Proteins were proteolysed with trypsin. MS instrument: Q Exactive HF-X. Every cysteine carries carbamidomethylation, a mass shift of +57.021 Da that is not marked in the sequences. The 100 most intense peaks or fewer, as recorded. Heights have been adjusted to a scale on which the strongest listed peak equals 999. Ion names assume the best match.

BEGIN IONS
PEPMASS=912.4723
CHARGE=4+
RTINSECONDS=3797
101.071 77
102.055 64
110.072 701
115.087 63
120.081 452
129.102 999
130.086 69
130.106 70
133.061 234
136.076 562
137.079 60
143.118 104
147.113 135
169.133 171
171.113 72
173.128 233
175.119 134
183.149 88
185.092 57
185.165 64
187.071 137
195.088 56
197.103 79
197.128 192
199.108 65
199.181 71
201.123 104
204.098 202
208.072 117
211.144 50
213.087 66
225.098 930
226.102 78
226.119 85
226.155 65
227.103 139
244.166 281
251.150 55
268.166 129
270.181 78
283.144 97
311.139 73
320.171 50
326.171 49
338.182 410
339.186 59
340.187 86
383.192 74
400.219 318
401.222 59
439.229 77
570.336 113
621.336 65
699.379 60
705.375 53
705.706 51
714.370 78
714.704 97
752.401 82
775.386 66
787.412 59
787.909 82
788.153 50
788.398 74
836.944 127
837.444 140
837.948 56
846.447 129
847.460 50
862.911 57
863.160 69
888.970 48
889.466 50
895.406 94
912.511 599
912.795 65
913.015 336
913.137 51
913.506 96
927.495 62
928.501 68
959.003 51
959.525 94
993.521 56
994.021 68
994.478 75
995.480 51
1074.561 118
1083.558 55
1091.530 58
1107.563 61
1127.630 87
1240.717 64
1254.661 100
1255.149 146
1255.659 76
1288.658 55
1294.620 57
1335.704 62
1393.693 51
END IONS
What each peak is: 225.098 (b2) | 110.072 (imm. H) | 136.076 (imm. Y) | 120.081 (imm. F) | 338.182 (b3) | 400.219 (y4) | 133.061 (y1) | 173.128 (int SI-CO) | 204.098 (y2) | 197.128 (int VP) | 169.133 (int VP-CO) | 837.444 (b15 2+ M+1) | 187.071 (y2-NH3) | 268.166 (int PVA) | 836.944 (b15 2+) | 201.123 (int SI) | 143.118 (int VA-CO) | 283.144 (int FY-CO) | 714.704 (b19 3+ M+1) | 787.909 (b14 2+ M+1) | 197.103 (a2) | 226.102 (b2 M+1) | 714.370 (b19 3+) | 439.229 (b4) | 383.192 (y4-NH3) | 311.139 (int FY) | 171.113 (int VA) | 994.021 (b18-H2O 2+ M+1) | 621.336 (b6-H2O) | 137.079 (imm. Y M+1) | 787.412 (b14 2+) | 401.222 (y4 M+1) | 339.186 (b3 M+1) | 185.092 (int PS) | 1294.620 (y12) | 195.088 (int HG) | 837.948 (b15 2+ M+2) | 993.521 (b18-H2O 2+) | 251.150 (int HL) | 1288.658 (y23 2+) | 1393.693 (y13)
Match: SHLTSISVFVDHHLVPSFHLVAFYYHGGVPVAN 99%
Calculated monoisotopic mass: 3645.8521 Da; Bond coverage: 12 of 32; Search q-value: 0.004; Observed mass: 3645.860 Da; Termini: one end was not made by the enzyme; Residues whose order the peaks leave open: S1-H2, S5-V10, D11-L14, P16-H19, A22-V29, P30-V31